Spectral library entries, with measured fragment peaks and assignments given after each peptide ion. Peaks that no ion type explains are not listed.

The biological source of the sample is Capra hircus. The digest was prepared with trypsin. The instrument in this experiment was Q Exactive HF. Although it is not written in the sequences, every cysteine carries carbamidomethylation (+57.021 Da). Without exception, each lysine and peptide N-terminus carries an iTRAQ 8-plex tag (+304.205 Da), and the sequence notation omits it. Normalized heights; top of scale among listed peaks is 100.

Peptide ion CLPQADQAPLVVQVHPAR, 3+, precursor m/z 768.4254
m/z 101.071 I 19.12 [imm Q], m/z 110.071 I 23.15 [imm H], m/z 175.119 I 21.54 [y(1)]
m/z 305.210 I 21.30 [cleaved tag], m/z 343.209 I 28.16 [y(3)], m/z 465.239 I 60.76 [b(1)]
m/z 480.268 I 24.93 [y(4)], m/z 550.330 I 24.87 [a(2)], m/z 578.323 I 100.00 [b(2)]
m/z 707.393 I 27.55 [y(6)], m/z 803.433 I 31.28 [b(4)], m/z 806.462 I 43.84 [y(7)]
m/z 905.529 I 22.39 [y(8)], m/z 989.493 I 23.15 [b(6)], m/z 1115.671 I 77.55 [y(10)]
m/z 1188.595 I 19.17 [b(8)]
Probability: 99%

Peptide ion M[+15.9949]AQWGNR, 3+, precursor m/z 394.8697
m/z 101.071 I 40.41 [imm Q], m/z 112.087 I 15.05 [imm R-NH3], m/z 158.093 I 24.53 [y(1)-NH3]
m/z 159.092 I 82.63 [imm W], m/z 175.119 I 57.65 [y(1)], m/z 258.124 I 9.66 [y(4)-NH3(2+)]
m/z 272.136 I 17.77 [y(2)-NH3], m/z 289.163 I 7.48 [y(2)], m/z 329.156 I 16.21 [y(3)-NH3]
m/z 346.183 I 76.87 [y(3)], m/z 452.245 I 100.00 [b(1)], m/z 459.284 I 7.27 [b(2)-CH4SO]
m/z 495.287 I 10.28 [a(2)], m/z 515.237 I 14.74 [y(4)-NH3], m/z 523.282 I 13.91 [b(2)]
m/z 532.263 I 84.52 [y(4)], m/z 587.341 I 5.69 [b(3)-CH4SO], m/z 643.294 I 39.81 [y(5)-NH3]
m/z 660.323 I 9.18 [y(5)], m/z 714.330 I 5.53 [y(6)-NH3], m/z 731.359 I 14.36 [y(6)]
Probability: 99%

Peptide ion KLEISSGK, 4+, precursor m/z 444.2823
m/z 102.055 I 14.16 [imm E], m/z 226.161 I 5.51 [y(1)(2+)], m/z 305.209 I 25.15 [cleaved tag]
m/z 369.256 I 100.00 [b(1)(2+)], m/z 425.798 I 33.79 [b(2)(2+)], m/z 451.315 I 41.82 [y(1)]
m/z 490.320 I 72.80 [b(3)(2+)], m/z 508.336 I 25.44 [y(2)], m/z 546.860 I 4.79 [b(4)(2+)]
m/z 581.371 I 3.79 [b(5)-H2O(2+)], m/z 595.364 I 11.30 [y(3)], m/z 682.396 I 9.55 [y(4)]
Probability: 99%